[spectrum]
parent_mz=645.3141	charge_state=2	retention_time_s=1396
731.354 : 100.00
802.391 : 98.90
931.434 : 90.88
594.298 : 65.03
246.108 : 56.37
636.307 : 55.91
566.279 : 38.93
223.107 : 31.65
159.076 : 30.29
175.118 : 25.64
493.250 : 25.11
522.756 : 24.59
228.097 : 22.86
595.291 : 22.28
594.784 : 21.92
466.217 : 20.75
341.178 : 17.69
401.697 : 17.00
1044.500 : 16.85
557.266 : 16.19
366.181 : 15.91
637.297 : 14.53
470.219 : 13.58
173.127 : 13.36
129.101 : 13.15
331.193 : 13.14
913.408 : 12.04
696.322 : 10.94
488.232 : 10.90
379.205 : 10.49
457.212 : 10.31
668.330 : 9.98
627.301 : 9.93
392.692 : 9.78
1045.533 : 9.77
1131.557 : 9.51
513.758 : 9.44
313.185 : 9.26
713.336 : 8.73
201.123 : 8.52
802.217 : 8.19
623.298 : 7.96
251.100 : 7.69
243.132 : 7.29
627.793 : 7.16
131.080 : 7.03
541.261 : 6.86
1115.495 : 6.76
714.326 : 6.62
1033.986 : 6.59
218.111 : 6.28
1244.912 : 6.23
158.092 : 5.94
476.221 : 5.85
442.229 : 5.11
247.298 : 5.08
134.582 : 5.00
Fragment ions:
- 175.118: y1
- 379.205: y3
- 493.250: y4
- 594.298: y5
- 731.354: y6
- 366.181: y6²⁺
- 802.391: y7
- 401.697: y7²⁺
- 931.434: y8
- 466.217: y8²⁺
- 1044.500: y9
- 522.756: y9²⁺
- 1131.557: y10
- 566.279: y10²⁺
- 594.784: y11²⁺
- 159.076: b2
- 246.108: b3
- 488.232: b5
- 696.322: b7
- 1115.495: b11
- 158.092: y1-NH3
- 476.221: y4-NH3
- 713.336: y6-H2O
- 714.326: y6-NH3
- 392.692: y7-H2O²⁺
- 913.408: y8-H2O
- 457.212: y8-H2O²⁺
- 513.758: y9-H2O²⁺
- 557.266: y10-H2O²⁺
- 228.097: b3-H2O
- 341.178: b4-H2O
- 470.219: b5-H2O
- 541.261: b6-H2O
- 131.080: a2
- 218.111: a3
- 668.330: a7
- 636.307: precursor-H2O²⁺
- 173.127: SL-CO internal
- 201.123: SL internal
- 243.132: LE internal
- 595.291: y11²⁺ iso1
Best match: TGSLEAHTNGFR (confidence 99%)
Modifications: none; Formula: C54H84N18O19; Calculated monoisotopic mass: 1288.6160 Da; Intensity explained: 86%; Protein's organism: Caenorhabditis elegans; Residues whose order the peaks leave open: G10-F11

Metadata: Sample from Caenorhabditis elegans. Sample conditions: material: embryos; treatment: heat stress (26 °C); extract: GFP-Trap immunoprecipitation. The peptides come from proteins digested with trypsin. Precursors were fragmented using HCD; instrument: Orbitrap Exploris 480.